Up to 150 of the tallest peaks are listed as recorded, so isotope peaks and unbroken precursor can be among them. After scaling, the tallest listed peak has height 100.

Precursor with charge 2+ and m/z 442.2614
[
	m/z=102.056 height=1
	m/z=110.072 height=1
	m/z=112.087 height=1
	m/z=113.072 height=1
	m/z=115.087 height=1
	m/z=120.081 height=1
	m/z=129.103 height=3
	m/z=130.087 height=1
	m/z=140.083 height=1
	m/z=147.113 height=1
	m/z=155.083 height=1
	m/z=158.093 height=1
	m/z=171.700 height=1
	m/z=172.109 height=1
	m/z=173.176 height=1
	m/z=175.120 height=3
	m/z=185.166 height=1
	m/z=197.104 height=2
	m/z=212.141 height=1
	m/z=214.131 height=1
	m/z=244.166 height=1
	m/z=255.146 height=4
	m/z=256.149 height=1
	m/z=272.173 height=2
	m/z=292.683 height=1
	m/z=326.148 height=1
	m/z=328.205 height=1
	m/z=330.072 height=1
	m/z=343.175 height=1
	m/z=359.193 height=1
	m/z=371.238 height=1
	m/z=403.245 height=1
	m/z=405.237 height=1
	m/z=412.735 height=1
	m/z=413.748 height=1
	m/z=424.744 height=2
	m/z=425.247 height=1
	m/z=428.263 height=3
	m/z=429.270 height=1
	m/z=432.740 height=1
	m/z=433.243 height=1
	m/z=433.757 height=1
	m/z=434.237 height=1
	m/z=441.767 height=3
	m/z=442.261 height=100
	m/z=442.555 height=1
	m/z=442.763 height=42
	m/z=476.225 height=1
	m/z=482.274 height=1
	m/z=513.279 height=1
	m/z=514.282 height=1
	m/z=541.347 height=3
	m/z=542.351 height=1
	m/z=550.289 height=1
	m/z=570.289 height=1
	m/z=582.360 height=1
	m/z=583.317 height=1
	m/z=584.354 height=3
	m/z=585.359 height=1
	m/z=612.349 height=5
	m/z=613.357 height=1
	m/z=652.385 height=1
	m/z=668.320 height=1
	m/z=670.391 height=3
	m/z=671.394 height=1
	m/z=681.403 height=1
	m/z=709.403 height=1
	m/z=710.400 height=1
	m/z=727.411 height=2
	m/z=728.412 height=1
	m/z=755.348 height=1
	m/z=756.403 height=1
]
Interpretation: GRELGVPR - almost certain, 99%
PTMs: none
Theoretical neutral mass: 882.5035 Da
Matched intensity: 87%
Bonds covered: 7 of 7
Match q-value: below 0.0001
Protein: Radical SAM family uncharacterized protein (SAMN02745219_01483, A0A1M6FIS1)
Assignments: 102.056 imm(E) | 112.087 imm(R-NH3) | 158.093 y1-NH3 | 175.120 y1 | 197.104 b2-NH3 | 214.131 b2 | 255.146 y2-NH3 | 256.149 y2-NH3 iso1 | 272.173 y2 | 326.148 b3-NH3 | 343.175 b3 | 371.238 y3 | 405.237 y7-NH3++ | 413.748 y7++ | 428.263 y4 | 429.270 y4 iso1 | 442.261 prec++ | 442.763 prec++ iso1 | 513.279 b5 | 514.282 b5 iso1 | 541.347 y5 | 542.351 y5 iso1 | 584.354 a6 | 585.359 a6 iso1 | 612.349 b6 | 613.357 b6 iso1 | 652.385 y6-H2O | 670.391 y6 | 671.394 y6 iso1 | 681.403 a7 | 709.403 b7 | 710.400 b7 iso1

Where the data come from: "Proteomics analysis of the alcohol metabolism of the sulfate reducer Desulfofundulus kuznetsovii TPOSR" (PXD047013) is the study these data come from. Organism(s): Desulfofundulus sp. TPOSR. The sample: strain: TPOSR (DSM 110707); genome: GCF_011393055.1; material: cells; treatment: lactate (20 mM) as electron donor; time: mid-exponential phase. The sample was digested using trypsin. The fragmentation method was HCD, and the measurements were made on Orbitrap Exploris 480.